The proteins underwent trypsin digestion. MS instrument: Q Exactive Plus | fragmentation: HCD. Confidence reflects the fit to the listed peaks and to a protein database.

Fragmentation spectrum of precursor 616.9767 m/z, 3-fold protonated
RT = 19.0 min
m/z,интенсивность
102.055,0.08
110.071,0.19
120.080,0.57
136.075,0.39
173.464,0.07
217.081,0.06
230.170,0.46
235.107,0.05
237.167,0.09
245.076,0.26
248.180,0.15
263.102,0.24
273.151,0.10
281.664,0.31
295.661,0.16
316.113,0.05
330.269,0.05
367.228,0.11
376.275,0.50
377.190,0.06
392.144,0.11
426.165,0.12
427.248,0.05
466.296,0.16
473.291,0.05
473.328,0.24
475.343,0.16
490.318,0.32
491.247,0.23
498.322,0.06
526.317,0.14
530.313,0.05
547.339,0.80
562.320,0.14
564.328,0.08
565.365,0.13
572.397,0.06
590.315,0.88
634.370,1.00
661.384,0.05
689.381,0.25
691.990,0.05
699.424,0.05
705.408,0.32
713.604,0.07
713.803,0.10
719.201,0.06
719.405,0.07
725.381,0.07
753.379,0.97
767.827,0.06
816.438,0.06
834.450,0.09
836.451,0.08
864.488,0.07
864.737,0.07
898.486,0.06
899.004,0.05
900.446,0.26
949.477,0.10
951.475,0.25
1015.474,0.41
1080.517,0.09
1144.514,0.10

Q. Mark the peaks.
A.
- imm. E, 102.055
- imm. F, 120.080
- imm. Y, 136.075
- internal N[Deamidated]E-CO, 217.081
- cleaved tag, 230.170
- internal FN[Deamidated]-CO, 235.107
- internal N[Deamidated]E, 245.076
- internal FN[Deamidated], 263.102
- internal N[Deamidated]EA, 316.113
- y1, 376.275
- internal FN[Deamidated]E, 392.144
- internal YFN[Deamidated], 426.165
- b2-CH4SO, 427.248
- y2-NH3, 473.291
- y2, 490.318
- b2, 491.247
- b3-CH4SO, 526.317
- y3-NH3, 530.313
- y3, 547.339
- a3, 562.320
- b3, 590.315
- y4, 634.370
- b4-CH4SO, 689.381
- y5, 705.408
- a4, 725.381
- b4, 753.379
- y6-H2O, 816.438
- y6, 834.450
- b5-CH4SO, 836.451
- b5, 900.446
- y7, 949.477
- b6-CH4SO, 951.475
- b6, 1015.474
- b7-CH4SO, 1080.517
- b7, 1144.514

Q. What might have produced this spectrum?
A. [TMT6plex]-M[Oxidation]NVYFN[Deamidated]EASGNK[TMT6plex] (0.99)

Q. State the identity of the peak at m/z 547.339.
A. m/z 547.339, ion y3, the last 3 residues (GNK), charge 1+.